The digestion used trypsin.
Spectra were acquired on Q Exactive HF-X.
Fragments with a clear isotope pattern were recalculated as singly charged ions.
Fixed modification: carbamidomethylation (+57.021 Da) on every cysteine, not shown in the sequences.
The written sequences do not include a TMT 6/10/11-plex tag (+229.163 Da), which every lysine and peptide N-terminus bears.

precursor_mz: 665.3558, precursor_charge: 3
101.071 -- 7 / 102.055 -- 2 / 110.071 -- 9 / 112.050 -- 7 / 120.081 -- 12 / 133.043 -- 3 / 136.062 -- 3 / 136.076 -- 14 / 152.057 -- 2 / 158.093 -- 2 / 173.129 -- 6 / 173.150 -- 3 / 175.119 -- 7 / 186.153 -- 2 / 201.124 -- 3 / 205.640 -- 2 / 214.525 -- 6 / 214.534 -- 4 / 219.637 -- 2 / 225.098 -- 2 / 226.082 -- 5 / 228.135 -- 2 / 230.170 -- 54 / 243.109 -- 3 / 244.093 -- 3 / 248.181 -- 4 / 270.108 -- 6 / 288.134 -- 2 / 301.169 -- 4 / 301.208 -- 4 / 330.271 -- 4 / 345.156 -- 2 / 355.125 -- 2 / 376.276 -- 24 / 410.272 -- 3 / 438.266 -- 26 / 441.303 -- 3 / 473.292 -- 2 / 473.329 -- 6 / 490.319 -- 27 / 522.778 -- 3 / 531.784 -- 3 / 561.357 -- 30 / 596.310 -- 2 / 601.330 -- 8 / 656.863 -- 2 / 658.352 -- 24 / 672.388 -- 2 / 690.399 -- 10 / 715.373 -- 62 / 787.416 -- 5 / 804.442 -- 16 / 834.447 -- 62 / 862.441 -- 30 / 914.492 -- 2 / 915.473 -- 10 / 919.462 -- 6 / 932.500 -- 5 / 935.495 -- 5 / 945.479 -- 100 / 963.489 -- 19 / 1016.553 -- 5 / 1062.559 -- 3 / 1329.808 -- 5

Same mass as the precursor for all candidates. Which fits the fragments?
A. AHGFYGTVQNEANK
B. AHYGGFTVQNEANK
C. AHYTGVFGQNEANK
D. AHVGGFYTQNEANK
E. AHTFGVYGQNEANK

Choice B (AHYGGFTVQNEANK). Totals of matched b and y ions: 13 for A, 17 for B, 13 for C, 11 for D and 11 for E.

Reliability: 99%
Peaks accounted for:
101.071,immonium Q
102.055,immonium E
110.071,immonium H
120.081,immonium F
136.076,immonium Y
173.129,internal TV-CO
201.124,internal TV
219.637,b(2) 2+
226.082,internal NE-H2O
228.135,internal VQ
230.170,intact tag
243.109,internal QN
244.093,internal NE
301.169,b(3) 2+
301.208,b(1)
376.276,y(1)
410.272,a(2)
438.266,b(2)
473.292,y(2)-NH3
490.319,y(2)
522.778,b(8)-H2O 2+
531.784,b(8) 2+
561.357,y(3)
601.330,b(3)
658.352,b(4)
672.388,y(4)-H2O
690.399,y(4)
715.373,b(5)
787.416,y(5)-NH3
804.442,y(5)
834.447,a(6)
862.441,b(6)
914.492,y(6)-H2O
915.473,y(6)-NH3
932.500,y(6)
935.495,a(7)
945.479,b(7)-H2O
963.489,b(7)
1062.559,b(8)